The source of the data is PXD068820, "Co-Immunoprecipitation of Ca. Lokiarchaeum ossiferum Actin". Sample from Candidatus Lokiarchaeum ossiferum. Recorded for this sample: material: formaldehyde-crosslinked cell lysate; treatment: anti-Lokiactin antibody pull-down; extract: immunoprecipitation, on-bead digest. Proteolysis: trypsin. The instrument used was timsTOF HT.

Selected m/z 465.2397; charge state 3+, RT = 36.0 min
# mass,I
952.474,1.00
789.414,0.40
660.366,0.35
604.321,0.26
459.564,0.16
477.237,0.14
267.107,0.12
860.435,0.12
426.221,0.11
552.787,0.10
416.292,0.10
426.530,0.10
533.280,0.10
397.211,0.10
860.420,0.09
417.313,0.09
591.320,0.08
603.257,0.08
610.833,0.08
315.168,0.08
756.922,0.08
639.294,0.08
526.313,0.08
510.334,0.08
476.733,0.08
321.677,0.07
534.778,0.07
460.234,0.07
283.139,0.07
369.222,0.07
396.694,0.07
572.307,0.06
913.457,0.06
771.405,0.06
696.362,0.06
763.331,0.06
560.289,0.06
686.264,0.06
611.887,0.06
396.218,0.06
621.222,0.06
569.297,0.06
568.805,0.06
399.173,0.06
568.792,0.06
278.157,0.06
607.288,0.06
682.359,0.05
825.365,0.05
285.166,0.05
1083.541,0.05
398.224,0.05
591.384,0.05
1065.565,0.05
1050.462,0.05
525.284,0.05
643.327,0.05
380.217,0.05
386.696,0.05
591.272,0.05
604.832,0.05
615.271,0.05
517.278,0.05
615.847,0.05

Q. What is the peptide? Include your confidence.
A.
1) WAAIYEEDIRK (firm, 99%)

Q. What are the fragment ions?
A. y7 952.47 | y6 789.41 | y5 660.37 | y10++ 604.32 | precursor-NH3+++ 459.56 | int(AIYE) 477.24 | y3 416.29 | y8++ 533.28 | y7++ 476.73 | y5-H2O++ 321.68 | y6-H2O 771.41 | y9-NH3++ 560.29 | y9++ 568.81 | y8 1065.57 | y6-NH3++ 386.70

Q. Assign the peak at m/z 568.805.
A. The signal at m/z 568.805 corresponds to y9++, namely the last 9 residues (AIYEEDIRK), charge 2+.

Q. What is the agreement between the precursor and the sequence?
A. The theoretical value, m/z 465.2419, yields a relative error of -4.7 ppm.